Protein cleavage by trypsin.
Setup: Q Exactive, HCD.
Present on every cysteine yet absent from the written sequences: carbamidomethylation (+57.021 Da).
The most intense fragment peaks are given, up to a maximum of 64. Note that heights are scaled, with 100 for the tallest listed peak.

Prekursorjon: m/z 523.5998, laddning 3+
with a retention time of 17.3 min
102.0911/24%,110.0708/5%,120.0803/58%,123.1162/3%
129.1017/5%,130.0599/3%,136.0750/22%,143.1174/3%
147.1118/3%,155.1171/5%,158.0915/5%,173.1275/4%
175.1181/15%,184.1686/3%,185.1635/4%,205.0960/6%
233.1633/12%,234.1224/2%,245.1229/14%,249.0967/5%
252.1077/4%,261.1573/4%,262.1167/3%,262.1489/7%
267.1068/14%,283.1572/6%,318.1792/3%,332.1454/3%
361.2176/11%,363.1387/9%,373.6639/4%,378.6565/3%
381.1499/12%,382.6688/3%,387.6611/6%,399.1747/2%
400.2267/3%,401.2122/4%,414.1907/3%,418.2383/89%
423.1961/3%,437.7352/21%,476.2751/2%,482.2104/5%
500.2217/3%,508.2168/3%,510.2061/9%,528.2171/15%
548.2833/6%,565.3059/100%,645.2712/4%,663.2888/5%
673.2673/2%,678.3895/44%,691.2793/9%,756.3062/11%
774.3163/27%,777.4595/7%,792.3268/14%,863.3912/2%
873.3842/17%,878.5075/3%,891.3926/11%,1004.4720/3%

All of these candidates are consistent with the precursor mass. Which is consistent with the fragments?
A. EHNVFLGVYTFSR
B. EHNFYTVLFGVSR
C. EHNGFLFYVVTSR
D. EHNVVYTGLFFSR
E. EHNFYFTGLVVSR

Answer: B
Looking at matched b and y ions, we get 4 for A, 16 for B, 5 for C, 4 for D and 8 for E.

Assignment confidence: very high
Fragment ions: 110.0708 Imm-H, 120.0803 Imm-F, 136.0750 Imm-Y, 158.0915 y1-NH3, 175.1181 y1, 205.0960 internal FG, 233.1633 internal LF-CO, 234.1224 internal NF-CO, 245.1229 y2-NH3, 249.0967 b2-H2O, 252.1077 internal HN, 261.1573 internal LF, 262.1167 internal NF, 262.1489 y2, 267.1068 b2, 283.1572 y5^2, 318.1792 internal LFG, 361.2176 y3, 363.1387 b3-H2O, 381.1499 b3, 387.6611 b6-H2O^2, 399.1747 internal HNF, 400.2267 y4-H2O, 401.2122 y4-NH3, 418.2383 y4, 500.2217 a4, 510.2061 b4-H2O, 528.2171 b4, 548.2833 y5-NH3, 565.3059 y5, 663.2888 a5, 673.2673 b5-H2O, 678.3895 y6, 691.2793 b5, 774.3163 b6-H2O, 777.4595 y7, 792.3268 b6, 873.3842 b7-H2O, 878.5075 y8, 891.3926 b7, 1004.4720 b8